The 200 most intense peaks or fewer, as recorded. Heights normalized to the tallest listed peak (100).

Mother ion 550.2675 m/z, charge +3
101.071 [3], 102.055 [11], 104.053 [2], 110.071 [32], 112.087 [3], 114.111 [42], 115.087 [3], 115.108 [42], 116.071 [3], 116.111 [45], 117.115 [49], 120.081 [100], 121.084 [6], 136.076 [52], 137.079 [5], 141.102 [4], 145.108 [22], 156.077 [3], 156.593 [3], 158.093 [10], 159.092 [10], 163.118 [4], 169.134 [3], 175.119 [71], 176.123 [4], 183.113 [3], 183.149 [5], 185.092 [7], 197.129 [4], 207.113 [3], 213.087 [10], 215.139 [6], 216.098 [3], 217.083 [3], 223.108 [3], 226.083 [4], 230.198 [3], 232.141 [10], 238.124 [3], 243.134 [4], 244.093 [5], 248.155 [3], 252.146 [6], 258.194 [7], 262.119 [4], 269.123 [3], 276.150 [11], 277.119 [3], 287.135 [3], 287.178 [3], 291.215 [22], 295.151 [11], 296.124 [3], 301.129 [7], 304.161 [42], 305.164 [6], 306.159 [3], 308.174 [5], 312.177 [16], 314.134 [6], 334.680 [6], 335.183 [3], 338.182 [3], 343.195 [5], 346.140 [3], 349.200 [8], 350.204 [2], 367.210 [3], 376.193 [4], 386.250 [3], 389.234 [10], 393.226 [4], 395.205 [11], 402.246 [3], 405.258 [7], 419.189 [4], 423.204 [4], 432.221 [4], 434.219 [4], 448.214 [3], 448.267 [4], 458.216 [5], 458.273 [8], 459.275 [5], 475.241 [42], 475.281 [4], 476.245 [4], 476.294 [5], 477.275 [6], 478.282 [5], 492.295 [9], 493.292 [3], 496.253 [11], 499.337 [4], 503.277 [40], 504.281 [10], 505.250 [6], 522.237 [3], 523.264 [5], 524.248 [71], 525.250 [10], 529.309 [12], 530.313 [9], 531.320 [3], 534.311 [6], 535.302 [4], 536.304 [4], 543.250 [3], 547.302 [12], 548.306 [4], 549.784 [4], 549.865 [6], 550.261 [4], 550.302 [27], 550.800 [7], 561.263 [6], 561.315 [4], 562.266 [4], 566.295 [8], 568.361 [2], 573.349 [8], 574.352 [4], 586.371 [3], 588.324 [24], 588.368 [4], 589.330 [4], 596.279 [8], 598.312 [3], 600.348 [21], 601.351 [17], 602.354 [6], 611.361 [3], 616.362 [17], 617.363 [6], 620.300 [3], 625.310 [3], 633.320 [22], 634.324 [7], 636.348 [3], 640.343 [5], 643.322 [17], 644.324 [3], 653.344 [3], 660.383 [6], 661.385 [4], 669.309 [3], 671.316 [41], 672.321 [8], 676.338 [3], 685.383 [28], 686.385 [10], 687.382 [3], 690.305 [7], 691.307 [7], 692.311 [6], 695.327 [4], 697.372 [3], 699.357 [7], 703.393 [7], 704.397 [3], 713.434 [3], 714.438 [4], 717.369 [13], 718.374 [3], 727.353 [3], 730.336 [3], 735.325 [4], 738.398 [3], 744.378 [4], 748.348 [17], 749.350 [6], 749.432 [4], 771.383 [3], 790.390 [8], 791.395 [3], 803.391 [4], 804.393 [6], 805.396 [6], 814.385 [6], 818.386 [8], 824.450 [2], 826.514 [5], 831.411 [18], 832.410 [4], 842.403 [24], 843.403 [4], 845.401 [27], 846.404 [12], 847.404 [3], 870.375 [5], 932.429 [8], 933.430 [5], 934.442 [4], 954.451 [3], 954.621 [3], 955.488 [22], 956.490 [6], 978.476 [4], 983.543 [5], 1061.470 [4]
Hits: {"[iTRAQ4plex]-SYEFFNELYHR": 0.99}
PTMs: an iTRAQ 4-plex tag on the N-terminus | Formula: C75[13C]3H105N18[15N]O21 | Precursor mass error: +0.2 ppm | Intensity explained: 49% | Protein match: DnaJ heat shock protein family (Hsp40) member C13 (Dnajc13, D4AFX7) | Organism: Mus musculus | Order taken from the database: none
Identified fragments: immonium F 120.08, b3 524.25, y1 175.12, immonium Y 136.08, reporter ion 117.12, reporter ion 116.11, reporter ion 114.11, reporter ion 115.11, y3 475.24, b4 671.32, immonium H 110.07, y4 588.32, intact tag 145.11, y6 831.41, a4 643.32, y2 312.18, y5 717.37, b2 395.21, a3 496.25, y2-NH3 295.15, immonium E 102.06, y1-NH3 158.09, b1 232.14, b3 iso1 525.25, b5 818.39, b6 932.43, a5 790.39, b4 iso1 672.32, y5-H2O 699.36, internal YH 301.13, immonium F iso1 121.08, internal EL-CO 215.14, y6-NH3 814.39, internal NE 244.09, b6 iso1 933.43, immonium Y iso1 137.08, y3-NH3 458.22, internal EL 243.13, y4 iso1 589.33, internal NE-H2O 226.08, y3 iso1 476.25, y7 978.48, internal FN 262.12, y6 iso1 832.41, y1 iso1 176.12, b7 1061.47, a5 iso1 791.40, immonium R-NH3 112.09, y2++ 156.59, y5 iso1 718.37, y3++ 238.12, internal NE-CO 216.10, a4 iso1 644.32, a2 367.21, internal EF 277.12

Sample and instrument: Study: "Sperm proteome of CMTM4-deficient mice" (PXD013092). Sample origin: Mus musculus. Conditions of this sample: material: sperm; itraq mix: Cmtm4 knockout and wild type. Protease used: trypsin. Spectra from Q Exactive.